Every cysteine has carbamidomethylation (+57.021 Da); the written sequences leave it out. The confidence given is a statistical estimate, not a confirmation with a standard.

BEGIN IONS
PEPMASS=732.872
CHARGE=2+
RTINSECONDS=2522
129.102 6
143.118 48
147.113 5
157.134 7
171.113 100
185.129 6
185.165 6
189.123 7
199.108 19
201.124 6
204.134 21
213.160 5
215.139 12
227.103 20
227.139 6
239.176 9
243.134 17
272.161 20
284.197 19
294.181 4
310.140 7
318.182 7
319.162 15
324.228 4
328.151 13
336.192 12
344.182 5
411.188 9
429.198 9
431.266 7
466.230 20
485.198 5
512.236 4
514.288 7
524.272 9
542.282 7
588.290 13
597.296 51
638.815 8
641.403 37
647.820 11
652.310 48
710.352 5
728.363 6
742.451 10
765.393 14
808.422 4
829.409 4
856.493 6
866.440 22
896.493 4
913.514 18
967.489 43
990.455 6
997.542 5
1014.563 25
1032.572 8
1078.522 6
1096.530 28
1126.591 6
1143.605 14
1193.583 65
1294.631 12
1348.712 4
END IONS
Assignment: AVTPETTIWFDGK
Chance of being right: 99%
Molecular formula: C68H101N15O21; Calculated monoisotopic mass: 1463.7296 Da; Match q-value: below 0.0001; Order not shown by the fragments: A1-V2
What each peak is: b_2 at 171.113, y_10 at 1193.583, y_10²⁺ at 597.296, a_2 at 143.118, y_5 at 652.310, y_8 at 967.489, y_9 at 1096.530, y_7 at 866.440, y_2 at 204.134, internal-PE at 227.103, b_3 at 272.161, y_4 at 466.230, internal-TP at 199.108, y_3 at 319.162, y_6 at 765.393, y_10-H2O²⁺ at 588.290, internal-TPE at 328.151, internal-TI at 215.139, y_11 at 1294.631, y_11²⁺ at 647.820, internal-TPET at 429.198, y_11-H2O²⁺ at 638.815, internal-TPE-H2O at 310.140, internal-PETTI at 542.282, internal-PETTIW at 728.363, y_9-H2O at 1078.522, y_1-H2O at 129.102, internal-VT at 201.124, y_1 at 147.113

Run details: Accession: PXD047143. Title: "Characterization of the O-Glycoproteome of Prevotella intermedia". Source species: Prevotella intermedia ATCC 25611 = DSM 20706. The sample: strain: ATCC 25611. Proteins were digested with trypsin. The peptides were measured on Orbitrap Fusion Lumos.